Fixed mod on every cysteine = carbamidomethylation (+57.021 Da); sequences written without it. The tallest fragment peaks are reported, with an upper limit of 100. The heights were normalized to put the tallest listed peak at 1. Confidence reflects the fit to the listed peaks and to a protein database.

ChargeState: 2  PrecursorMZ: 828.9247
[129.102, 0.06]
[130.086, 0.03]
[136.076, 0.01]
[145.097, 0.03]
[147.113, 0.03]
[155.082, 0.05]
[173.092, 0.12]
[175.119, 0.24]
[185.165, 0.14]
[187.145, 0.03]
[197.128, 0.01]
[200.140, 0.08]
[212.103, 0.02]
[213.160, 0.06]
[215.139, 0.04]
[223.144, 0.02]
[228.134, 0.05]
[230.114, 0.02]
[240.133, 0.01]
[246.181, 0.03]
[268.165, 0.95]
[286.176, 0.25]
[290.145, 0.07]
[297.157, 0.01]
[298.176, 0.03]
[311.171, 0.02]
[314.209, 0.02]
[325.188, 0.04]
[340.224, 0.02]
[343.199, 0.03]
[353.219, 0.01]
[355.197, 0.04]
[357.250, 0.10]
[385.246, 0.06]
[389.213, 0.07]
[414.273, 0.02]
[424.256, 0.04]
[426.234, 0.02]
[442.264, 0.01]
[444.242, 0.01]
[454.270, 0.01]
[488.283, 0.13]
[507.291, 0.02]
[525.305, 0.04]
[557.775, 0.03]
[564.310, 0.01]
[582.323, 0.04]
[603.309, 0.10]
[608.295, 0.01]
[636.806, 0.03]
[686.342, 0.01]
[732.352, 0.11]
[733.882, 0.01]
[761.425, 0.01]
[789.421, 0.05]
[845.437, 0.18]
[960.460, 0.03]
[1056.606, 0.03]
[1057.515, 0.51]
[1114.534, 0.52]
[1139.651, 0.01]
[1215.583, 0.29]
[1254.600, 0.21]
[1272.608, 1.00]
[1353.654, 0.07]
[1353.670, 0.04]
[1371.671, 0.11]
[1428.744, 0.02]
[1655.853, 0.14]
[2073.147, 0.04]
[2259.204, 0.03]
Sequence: ATLVGTGPDLEDVVDR
Confidence in the match: very strong, 99%
Matched intensity: 85%
Bonds covered: 14 of 15
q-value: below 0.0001
From protein: Adenylosuccinate synthetase (purA, A0A060HL88)
Location: 317-332
Taxon: Nitrososphaera viennensis
Residues the ladder does not order: A1-T2
Labelled peaks: 145.097 [a2+]; 155.082 [b2-H2O+]; 173.092 [b2+]; 175.119 [y1+]; 185.165 [int. LV-CO]; 187.145 [int. TL-CO]; 197.128 [int. TL-H2O]; 213.160 [int. LV]; 215.139 [int. TL]; 268.165 [b3-H2O+]; 286.176 [b3+]; 290.145 [y2+]; 314.209 [int. TLV]; 357.250 [a4+]; 385.246 [b4+]; 389.213 [y3+]; 414.273 [a5+]; 424.256 [b5-H2O+]; 442.264 [b5+]; 488.283 [y4+]; 525.305 [b6-H2O+]; 557.775 [y10++]; 582.323 [b7-H2O+]; 603.309 [y5+]; 608.295 [y11++]; 636.806 [y12++]; 686.342 [y13++]; 732.352 [y6+]; 733.882 [y14-H2O++]; 845.437 [y7+]; 960.460 [y8+]; 1057.515 [y9+]; 1114.534 [y10+]; 1215.583 [y11+]; 1254.600 [y12-H2O+]; 1272.608 [y12+]; 1353.670 [y13-H2O+]; 1371.671 [y13+]

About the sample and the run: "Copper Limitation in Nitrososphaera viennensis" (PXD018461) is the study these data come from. The sample originates from Nitrososphaera viennensis EN76. Experimental condition: strain: EN76; material: cells; treatment: copper limitation (TETA chelator); time: 13 days; extract: TRIzol protein extract. For digestion, trypsin was used. Analysis was carried out on Q Exactive Plus. Note that fragments of known charge are reported as if singly charged.